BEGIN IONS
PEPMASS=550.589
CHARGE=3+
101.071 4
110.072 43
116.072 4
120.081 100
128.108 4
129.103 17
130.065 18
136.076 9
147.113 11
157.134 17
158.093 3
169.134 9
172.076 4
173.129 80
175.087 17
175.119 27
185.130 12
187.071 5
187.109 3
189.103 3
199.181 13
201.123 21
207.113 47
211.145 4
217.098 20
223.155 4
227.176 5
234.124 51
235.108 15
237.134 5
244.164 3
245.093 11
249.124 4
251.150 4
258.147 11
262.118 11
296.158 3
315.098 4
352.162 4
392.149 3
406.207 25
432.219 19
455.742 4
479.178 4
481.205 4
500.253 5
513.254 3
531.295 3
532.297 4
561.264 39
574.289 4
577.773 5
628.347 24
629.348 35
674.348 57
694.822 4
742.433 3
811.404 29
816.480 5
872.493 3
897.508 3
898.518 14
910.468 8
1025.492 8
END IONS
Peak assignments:
120.081  imm. F
674.348  y6
234.124  a2
207.113  int. FS-CO
110.072  imm. H
561.264  y5
811.404  y7
175.119  y1
406.207  y7++
217.098  int. FS-H2O
432.219  y4
235.108  int. FS
262.118  b2
245.093  b2-NH3
910.468  y8
1025.492  y9
237.134  int. VH
577.773  y10++
187.071  int. EG
223.155  int. HI-CO
251.150  int. HI
479.178  int. SFED
352.162  int. DVH
455.742  y8++
481.205  int. EDVH
694.822  y12++
158.093  y1-NH3
513.254  y9++
Interpretation: NFSFEDVHIEGAER (confidence 0.99)
Mods: none | Elemental formula: C72H104N20O25 | Calculated monoisotopic mass: 1648.7481 Da | From protein: NADH-ubiquinone oxidoreductase 40 kDa subunit, mitochondrial (nuo40, P25284) | Location: 135-148 | Organism: Neurospora crassa | Neutral mass: 1648.745 Da | Stretches of unproven order: N1-F2, S3-F4, G11-E13

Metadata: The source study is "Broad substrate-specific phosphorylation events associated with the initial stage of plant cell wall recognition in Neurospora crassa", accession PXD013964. Origin (species): Neurospora crassa. Sample conditions: strain: FGSC 2489; genotype: wild type; medium: Vogel's salts, pre-grown on 2% sucrose; treatment: D-galacturonic acid + L-rhamnose; dose: 1 mM each; time: 2 minute. Digested with trypsin. MS used: Q Exactive.